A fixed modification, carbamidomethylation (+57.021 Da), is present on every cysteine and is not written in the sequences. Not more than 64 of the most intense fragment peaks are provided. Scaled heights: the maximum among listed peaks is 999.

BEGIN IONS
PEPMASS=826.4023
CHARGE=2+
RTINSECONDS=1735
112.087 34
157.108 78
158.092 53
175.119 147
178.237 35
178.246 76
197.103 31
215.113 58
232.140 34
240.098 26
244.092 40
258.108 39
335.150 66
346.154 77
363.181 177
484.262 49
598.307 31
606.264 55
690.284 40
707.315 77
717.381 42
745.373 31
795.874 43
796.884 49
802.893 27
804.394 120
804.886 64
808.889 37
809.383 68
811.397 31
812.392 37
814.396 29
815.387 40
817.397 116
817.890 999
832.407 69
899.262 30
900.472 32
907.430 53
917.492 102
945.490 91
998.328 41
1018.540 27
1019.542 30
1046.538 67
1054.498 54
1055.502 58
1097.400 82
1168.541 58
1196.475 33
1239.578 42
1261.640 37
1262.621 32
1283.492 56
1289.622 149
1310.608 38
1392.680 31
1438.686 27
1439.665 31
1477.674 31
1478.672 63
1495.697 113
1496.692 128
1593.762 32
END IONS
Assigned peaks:
mz,ion
175.119,y(1)
232.140,y(2)
363.181,y(3)
606.264,y(6)
707.315,y(7)
907.430,y(9)
1054.498,y(10)
1168.541,y(11)
1239.578,y(12)
1310.608,y(13)
1438.686,y(15)
1495.697,y(16)
484.262,b(6)
598.307,b(7)
745.373,b(8)
832.407,b(9)
945.490,b(10)
1046.538,b(11)
1289.622,b(14)
1477.674,b(16)
157.108,y(1)-H2O
158.092,y(1)-NH3
215.113,y(2)-NH3
346.154,y(3)-NH3
690.284,y(7)-NH3
1478.672,y(16)-NH3
197.103,b(2)-NH3
814.396,b(9)-H2O
717.381,a(8)
917.492,a(10)
1018.540,a(11)
817.397,parent-H2O++
817.890,parent-NH3++
244.092,internal GGE
112.087,imm. R-NH3
1019.542,a(11) isotope
1055.502,y(10) isotope
1496.692,y(16) isotope
Best hit: RGGAAANFSITGGEMGR (confidence 99%)
Modified residues: none
Chemical formula: C67H110N24O23S
Intensity explained: 74%
Backbone bonds with an ion: 13 of 16
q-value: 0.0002
Measured neutral mass: 1650.790 Da
Residues the ladder does not order: G3-A4, G12-E14

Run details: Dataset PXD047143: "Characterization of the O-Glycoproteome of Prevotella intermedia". The analysed material came from Prevotella intermedia ATCC 25611 = DSM 20706. Experimental condition: strain: ATCC 25611. enzyme=trypsin. For these measurements the instrument was Orbitrap Fusion Lumos and fragmentation was done by HCD.